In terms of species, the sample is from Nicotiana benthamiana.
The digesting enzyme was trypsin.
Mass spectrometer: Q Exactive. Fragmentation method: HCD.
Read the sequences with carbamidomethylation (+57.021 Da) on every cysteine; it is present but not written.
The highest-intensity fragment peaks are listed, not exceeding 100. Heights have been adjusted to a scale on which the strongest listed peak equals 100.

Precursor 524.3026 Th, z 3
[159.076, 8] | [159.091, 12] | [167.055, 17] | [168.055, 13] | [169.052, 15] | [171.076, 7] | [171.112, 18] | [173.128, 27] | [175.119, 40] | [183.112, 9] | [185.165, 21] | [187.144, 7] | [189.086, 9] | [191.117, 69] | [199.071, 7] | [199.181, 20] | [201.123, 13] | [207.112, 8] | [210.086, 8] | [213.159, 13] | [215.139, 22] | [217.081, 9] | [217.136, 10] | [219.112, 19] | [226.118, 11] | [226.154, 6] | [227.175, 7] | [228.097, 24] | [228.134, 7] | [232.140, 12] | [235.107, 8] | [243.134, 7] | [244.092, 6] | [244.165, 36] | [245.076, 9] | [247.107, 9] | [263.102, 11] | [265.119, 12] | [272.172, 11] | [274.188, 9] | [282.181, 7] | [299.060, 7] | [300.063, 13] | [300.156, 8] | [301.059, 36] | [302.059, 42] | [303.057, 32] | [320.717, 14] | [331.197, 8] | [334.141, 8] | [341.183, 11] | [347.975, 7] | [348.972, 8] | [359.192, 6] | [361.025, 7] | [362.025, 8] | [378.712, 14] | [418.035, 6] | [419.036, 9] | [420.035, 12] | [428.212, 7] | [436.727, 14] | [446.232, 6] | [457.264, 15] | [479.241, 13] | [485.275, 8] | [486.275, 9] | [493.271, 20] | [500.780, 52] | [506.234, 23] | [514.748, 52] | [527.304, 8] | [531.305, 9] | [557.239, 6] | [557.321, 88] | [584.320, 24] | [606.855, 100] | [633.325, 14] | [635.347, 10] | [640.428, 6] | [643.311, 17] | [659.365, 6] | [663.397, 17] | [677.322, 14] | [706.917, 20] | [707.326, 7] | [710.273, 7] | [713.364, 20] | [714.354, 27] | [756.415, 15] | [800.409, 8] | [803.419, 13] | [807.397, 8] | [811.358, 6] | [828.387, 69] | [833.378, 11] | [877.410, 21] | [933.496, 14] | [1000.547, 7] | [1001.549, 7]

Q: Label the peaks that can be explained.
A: 175.119 is y1; 272.172 is y2; 640.428 is y5; 320.717 is y5(2+); 457.264 is y8(2+); 1000.547 is y9; 500.780 is y9(2+); 557.321 is y10(2+); 606.855 is y11(2+); 663.397 is y12(2+); 706.917 is y13(2+); 159.076 is b2; 359.192 is b4; 228.097 is b3-18; 341.183 is b4-18; 331.197 is a4; 1001.549 is y9 M+1

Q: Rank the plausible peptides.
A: ASSIVISGTDIVRPR
Confidence in the match: 99%

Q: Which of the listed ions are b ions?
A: b2 and b4.

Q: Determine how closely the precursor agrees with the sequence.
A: Theoretical m/z 524.3019; mass error +1.3 ppm.